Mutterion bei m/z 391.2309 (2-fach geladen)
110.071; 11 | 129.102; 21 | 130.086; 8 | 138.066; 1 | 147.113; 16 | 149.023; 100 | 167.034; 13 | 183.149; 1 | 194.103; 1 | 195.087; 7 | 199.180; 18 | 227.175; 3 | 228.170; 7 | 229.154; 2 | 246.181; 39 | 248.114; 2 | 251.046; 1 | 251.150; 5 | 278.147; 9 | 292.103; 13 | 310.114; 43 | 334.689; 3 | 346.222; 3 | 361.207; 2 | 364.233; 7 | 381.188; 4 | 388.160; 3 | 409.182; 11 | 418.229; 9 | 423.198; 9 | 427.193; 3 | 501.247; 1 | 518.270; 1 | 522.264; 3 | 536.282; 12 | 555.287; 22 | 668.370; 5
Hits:
1. ILHGDVK (0.99)
Chemical formula: C35H60N10O10
Calculated monoisotopic mass: 780.4494 Da
Bond coverage: 6 of 6
Order taken from the database: none
Peak assignments: 310.114 int. HGD, 246.181 y2+, 555.287 y5+, 129.102 y1-H2O+, 199.180 a2+, 147.113 y1+, 536.282 b5+, 409.182 int. HGDV, 110.071 immonium H, 423.198 int. LHGD, 278.147 y5++, 418.229 y4+, 130.086 y1-NH3+, 228.170 y2-H2O+, 364.233 b3+, 195.087 int. HG, 668.370 y6+, 251.150 int. LH, 334.689 y6++, 227.175 b2+, 346.222 b3-H2O+, 361.207 y3+, 229.154 y2-NH3+, 518.270 b5-H2O+

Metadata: The material is from Homo sapiens. Digested with trypsin. Tandem mass spectra were obtained by HCD.